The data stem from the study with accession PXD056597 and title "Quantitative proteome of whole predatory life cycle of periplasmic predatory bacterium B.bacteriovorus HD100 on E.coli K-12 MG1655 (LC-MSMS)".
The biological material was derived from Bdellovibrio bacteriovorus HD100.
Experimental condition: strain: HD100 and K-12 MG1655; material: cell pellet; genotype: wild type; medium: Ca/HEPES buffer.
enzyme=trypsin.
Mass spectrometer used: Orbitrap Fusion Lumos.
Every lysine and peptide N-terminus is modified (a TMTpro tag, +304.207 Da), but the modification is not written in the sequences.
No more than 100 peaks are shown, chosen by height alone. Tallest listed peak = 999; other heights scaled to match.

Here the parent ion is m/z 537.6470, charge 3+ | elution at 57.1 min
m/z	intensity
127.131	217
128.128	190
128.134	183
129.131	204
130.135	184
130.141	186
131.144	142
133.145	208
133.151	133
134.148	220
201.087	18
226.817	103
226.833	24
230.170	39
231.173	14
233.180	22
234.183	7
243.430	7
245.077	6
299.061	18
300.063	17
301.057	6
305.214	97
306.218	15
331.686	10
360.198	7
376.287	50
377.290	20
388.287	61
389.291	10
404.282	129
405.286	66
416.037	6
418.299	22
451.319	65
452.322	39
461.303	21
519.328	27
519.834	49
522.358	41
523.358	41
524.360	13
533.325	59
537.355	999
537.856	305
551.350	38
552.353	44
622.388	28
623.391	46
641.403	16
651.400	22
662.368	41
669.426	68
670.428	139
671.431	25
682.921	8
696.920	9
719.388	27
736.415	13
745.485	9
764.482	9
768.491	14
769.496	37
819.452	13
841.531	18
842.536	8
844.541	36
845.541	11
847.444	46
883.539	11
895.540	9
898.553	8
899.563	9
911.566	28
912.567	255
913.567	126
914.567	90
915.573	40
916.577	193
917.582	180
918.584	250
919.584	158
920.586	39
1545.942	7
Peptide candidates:
  LDEGQLKEA, 90%
PTMs: only the fixed ones
Formula: C58[13C]14H121N13[15N]4O23
Precursor error: +1.2 ppm
Bonds covered: 7 of 8
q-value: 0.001
From protein: ABC-type transporter, ATP-binding protein (Bd0341, Q6MQW2)
Organism: Bdellovibrio bacteriovorus
Neutral mass: 1609.919 Da
Order not fixed by the main ion series: E8-A9
Peaks accounted for:
134.148,reporter
127.131,reporter
133.145,reporter
129.131,reporter
128.128,reporter
130.141,reporter
130.135,reporter
128.134,reporter
131.144,reporter
133.151,reporter
305.214,tag ion
533.325,b2
847.444,b5
662.368,b3
719.388,b4
418.299,b1
651.400,y3
201.087,y2-H2O
306.218,tag ion M+1
819.452,a5
764.482,y4
696.920,b7++